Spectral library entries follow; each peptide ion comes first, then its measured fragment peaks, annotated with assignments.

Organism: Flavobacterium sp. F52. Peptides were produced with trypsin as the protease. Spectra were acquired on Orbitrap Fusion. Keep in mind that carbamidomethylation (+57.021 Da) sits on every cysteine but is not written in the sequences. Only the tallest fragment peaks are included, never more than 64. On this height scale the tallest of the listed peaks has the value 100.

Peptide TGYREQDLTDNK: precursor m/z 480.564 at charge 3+
{240.126, 17}, {322.188, 5}, {357.129, 12},
{365.192, 8}, {368.681, 6}, {369.090, 13},
{409.573, 10}, {440.174, 6}, {445.189, 9} int(DLTD),
{450.218, 10}, {459.131, 13}, {461.215, 8} b4-17,
{461.273, 5}, {467.169, 10}, {474.895, 14},
{477.233, 22} y4, {478.247, 10} b4, {482.234, 8} b8^2,
{483.222, 10}, {499.291, 19}, {522.222, 10},
{537.226, 5}, {540.748, 10}, {544.768, 9},
{552.156, 5}, {560.273, 30}, {561.621, 14},
{576.639, 9}, {580.775, 6}, {582.269, 12},
{588.746, 11}, {590.228, 9}, {590.314, 26} y5,
{591.267, 12}, {602.268, 11}, {614.839, 8},
{638.737, 12}, {641.306, 43} y10^2, {641.808, 46} y10^2 isotope,
{646.815, 11}, {654.326, 9}, {657.238, 9},
{660.809, 17} y11-18^2, {661.300, 22} y11-17^2, {662.262, 8},
{669.817, 100} y11^2, {670.309, 53}, {671.324, 19},
{671.810, 8}, {684.809, 15}, {705.339, 7} y6,
{736.343, 6}, {741.475, 7}, {749.318, 18},
{806.386, 11}, {815.333, 7}, {816.369, 13} y7-17,
{833.347, 11} b7-17, {850.367, 9} b7, {851.374, 13},
{852.364, 13}, {907.436, 7}, {928.415, 9},
{964.447, 6}
Certainty: 99%